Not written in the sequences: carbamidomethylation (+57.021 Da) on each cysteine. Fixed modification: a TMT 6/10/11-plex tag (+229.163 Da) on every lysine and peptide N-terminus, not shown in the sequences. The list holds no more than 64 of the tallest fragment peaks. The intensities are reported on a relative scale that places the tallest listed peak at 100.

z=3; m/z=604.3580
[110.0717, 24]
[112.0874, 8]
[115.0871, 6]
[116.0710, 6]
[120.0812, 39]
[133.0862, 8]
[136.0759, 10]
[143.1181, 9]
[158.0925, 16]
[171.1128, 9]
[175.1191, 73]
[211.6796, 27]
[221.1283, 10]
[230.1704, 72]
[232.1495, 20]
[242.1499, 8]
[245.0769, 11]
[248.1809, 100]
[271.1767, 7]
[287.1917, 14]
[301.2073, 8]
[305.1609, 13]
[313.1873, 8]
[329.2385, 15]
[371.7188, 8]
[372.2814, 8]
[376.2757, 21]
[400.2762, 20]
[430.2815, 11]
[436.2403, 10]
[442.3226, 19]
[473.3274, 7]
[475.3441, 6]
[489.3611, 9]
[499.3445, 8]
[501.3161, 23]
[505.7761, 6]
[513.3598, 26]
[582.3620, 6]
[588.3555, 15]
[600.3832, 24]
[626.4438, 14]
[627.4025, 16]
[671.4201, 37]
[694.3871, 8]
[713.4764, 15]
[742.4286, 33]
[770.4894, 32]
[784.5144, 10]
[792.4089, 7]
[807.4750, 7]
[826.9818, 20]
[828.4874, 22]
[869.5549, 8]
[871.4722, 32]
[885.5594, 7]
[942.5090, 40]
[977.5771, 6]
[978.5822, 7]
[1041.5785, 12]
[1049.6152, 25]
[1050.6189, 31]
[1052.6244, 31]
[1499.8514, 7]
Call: VIGQDEAVVAVAAAIR - 0.99
PTMs: only the fixed ones
Elemental formula: C77[13C]4H140N21[15N]O24
Calculated monoisotopic mass: 1810.0515 Da
Mass error: +0.3 ppm
Intensity explained: 43%
Bond coverage: 13 of 15
Protein: Chaperone protein ClpB 2 (clpB2, O34209)
Organism: Synechococcus elongatus
Stretches of unproven order: A13-I15
Peak identities: 112.0874 is immonium R-17, 158.0925 is y1-17, 175.1191 is y1, 230.1704 is whole tag, 242.1499 is int AVA, 271.1767 is y2-17, 313.1873 is int AVAA, 329.2385 is b1, 430.2815 is y4, 442.3226 is b2, 499.3445 is b3, 501.3161 is y5, 600.3832 is y6, 627.4025 is b4, 671.4201 is y7, 742.4286 is b5, 770.4894 is y8, 869.5549 is y9, 871.4722 is b6, 942.5090 is b7, 1041.5785 is b8
Probable second peptide in the scan: GLLLSATFR, 2+, precursor 603.88. Ions: 400.2762 is b2, 513.3598 is b3, 626.4438 is b4, 694.3871 is y6, 713.4764 is b5, 784.5144 is b6, 807.4750 is y7, 885.5594 is b7

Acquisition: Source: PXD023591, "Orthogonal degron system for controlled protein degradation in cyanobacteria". Sampled organism(s): Synechococcus elongatus PCC 7942 = FACHB-805. The peptides come from proteins digested with trypsin.